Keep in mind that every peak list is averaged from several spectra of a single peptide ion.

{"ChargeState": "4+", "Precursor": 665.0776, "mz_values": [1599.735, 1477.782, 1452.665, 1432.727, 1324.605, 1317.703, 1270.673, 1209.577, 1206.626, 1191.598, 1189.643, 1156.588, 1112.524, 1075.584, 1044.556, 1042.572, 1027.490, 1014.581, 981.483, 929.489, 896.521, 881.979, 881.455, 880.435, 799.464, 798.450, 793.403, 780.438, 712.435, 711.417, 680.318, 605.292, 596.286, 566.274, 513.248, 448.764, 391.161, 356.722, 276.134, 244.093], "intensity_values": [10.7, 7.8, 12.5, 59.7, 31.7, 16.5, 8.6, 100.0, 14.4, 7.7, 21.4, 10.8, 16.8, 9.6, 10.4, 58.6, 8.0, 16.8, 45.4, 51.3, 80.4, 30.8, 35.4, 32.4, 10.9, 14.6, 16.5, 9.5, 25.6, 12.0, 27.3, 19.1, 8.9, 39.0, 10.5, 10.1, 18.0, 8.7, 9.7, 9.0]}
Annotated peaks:
| m/z | ion |
|---|---|
| 244.093 | int QD |
| 276.134 | int FQ |
| 391.161 | int FQD |
| 566.274 | y4 |
| 680.318 | y5 |
| 711.417 | b6 |
| 780.438 | b7-H2O |
| 793.403 | y6 |
| 798.450 | b7 |
| 799.464 | b7 iso1 |
| 880.435 | y7 |
| 929.489 | b8 |
| 981.483 | y8 |
| 1014.581 | a9 |
| 1042.572 | b9 |
| 1189.643 | b10 |
| 1317.703 | b11 |
| 1432.727 | b12 |
Match: LRAEQISMIFQDPM(+15.99)TSLNPYMR - high, 90%; LRAEQISMIFQDP(+15.99)MTSLNPYMR - very low, 5%
Chemical formula: C115H185N31O35S3; Matched intensity: 49%; Bond coverage: 12 of 21

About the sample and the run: The sample under study is from Escherichia coli. Fragmentation was done with HCD.